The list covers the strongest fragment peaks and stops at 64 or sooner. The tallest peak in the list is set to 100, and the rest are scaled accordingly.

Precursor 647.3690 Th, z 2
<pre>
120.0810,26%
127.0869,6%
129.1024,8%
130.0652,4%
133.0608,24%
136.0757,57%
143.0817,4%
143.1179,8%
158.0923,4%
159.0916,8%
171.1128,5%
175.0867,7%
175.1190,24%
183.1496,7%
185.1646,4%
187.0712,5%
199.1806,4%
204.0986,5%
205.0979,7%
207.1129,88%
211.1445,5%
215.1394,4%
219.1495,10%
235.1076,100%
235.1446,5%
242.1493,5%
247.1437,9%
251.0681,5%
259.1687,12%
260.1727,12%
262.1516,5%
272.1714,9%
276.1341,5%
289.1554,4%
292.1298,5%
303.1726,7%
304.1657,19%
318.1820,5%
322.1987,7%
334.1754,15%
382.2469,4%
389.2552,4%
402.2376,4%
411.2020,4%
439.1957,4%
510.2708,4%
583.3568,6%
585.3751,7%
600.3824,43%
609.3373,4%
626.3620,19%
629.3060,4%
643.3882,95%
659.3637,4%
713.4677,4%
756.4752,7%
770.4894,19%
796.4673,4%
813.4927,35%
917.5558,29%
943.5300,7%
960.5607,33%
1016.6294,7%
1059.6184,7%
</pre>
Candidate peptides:
  AYVFGIPLK[Carbamyl]SR | 90%
Molecular formula: C61H96N16O15
Mass error: -0.5 ppm
Explained intensity: 66%
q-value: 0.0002
Protein match: SUMO-activating enzyme subunit (PTSG_06582, F2UG83)
Position in protein: 361-371
Taxon: Salpingoeca rosetta
Residues the ladder does not order: A1-Y2, P7-K9
Ions assigned: 235.11 is b2 | 643.39 is y5 | 207.11 is a2 | 136.08 is immonium Y | 813.49 is y7 | 960.56 is y8 | 120.08 is immonium F | 175.12 is y1 | 304.17 is internal-VFG | 626.36 is y5-17 | 334.18 is b3 | 219.15 is internal-VF-28 | 247.14 is internal-VF | 143.12 is internal-GI-28 | 183.15 is internal-IP-28 | 943.53 is y8-17 | 756.48 is y6 | 322.20 is y5(2+) | 205.10 is internal-FG | 171.11 is internal-GI | 262.15 is y2 | 211.14 is internal-IP | 318.18 is internal-FGI | 796.47 is y7-17 | 382.25 is internal-PLK[Carbamyl] | 158.09 is y1-17

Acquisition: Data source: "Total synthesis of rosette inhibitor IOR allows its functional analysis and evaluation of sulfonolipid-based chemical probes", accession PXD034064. Digestion protease: trypsin.